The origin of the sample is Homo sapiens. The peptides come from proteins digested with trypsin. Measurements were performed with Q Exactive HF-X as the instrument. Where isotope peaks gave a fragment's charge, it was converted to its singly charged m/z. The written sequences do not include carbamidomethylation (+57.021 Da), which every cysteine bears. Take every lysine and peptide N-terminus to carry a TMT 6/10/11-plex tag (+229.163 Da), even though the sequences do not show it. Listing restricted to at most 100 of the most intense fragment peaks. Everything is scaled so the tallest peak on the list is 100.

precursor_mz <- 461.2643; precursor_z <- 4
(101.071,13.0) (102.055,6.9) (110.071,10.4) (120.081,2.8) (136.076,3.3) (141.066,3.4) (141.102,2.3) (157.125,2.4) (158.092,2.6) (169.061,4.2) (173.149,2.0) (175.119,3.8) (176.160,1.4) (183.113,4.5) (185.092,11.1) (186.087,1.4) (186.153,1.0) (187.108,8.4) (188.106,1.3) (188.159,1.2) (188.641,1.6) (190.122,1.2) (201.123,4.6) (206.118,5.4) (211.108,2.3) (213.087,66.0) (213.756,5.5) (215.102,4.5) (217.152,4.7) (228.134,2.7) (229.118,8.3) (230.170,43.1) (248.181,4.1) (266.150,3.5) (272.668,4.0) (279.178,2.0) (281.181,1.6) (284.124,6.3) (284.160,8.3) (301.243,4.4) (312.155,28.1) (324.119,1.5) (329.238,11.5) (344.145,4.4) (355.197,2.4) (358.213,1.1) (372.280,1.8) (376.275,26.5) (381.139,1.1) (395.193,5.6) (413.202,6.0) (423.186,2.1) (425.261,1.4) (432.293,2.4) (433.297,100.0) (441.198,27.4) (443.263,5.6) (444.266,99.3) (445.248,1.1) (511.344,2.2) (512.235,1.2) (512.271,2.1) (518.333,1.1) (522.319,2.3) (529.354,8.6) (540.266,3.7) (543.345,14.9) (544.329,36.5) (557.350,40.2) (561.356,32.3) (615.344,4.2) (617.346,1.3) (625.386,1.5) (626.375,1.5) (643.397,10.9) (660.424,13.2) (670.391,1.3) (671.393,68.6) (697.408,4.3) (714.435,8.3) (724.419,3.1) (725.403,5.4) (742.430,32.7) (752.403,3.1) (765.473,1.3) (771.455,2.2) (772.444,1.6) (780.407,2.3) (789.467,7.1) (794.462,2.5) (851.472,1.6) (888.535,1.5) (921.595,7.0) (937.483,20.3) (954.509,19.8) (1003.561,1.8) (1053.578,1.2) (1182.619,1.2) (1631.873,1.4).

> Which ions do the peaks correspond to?
376.275 (y1), 188.641 (y1++), 433.297 (y2), 217.152 (y2++), 561.356 (y3), 281.181 (y3++), 660.424 (y4), 789.467 (y5), 888.535 (y6), 1003.561 (y7), 329.238 (b1), 444.266 (b2), 557.350 (b3), 671.393 (b4), 742.430 (b5), 954.509 (b7), 1053.578 (b8), 1182.619 (b9), 543.345 (y3-H2O), 544.329 (y3-NH3), 272.668 (y3-NH3++), 643.397 (y4-NH3), 771.455 (y5-H2O), 772.444 (y5-NH3), 724.419 (b5-H2O), 725.403 (b5-NH3), 937.483 (b7-NH3), 301.243 (a1), 529.354 (a3), 714.435 (a5), 158.092 (internal NA-CO), 185.092 (internal PD-CO), 186.087 (internal NA), 187.108 (internal DV-CO), 201.123 (internal DI-CO), 213.087 (internal PD), 215.102 (internal DV), 228.134 (internal IN), 229.118 (internal DI), 284.124 (internal APD), 312.155 (internal PDV), 344.145 (internal DVE), 441.198 (internal PDVE), 540.266 (internal PDVEV), 101.071 (Q immonium), 102.055 (E immonium), 230.170 (intact tag)

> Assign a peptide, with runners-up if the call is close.
1. VDINAPDVEVQGK (prob. 0.99)

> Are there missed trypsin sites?
Missed sites: 0.

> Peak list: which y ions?
y1, y2, y3, y4, y5, y6 and y7.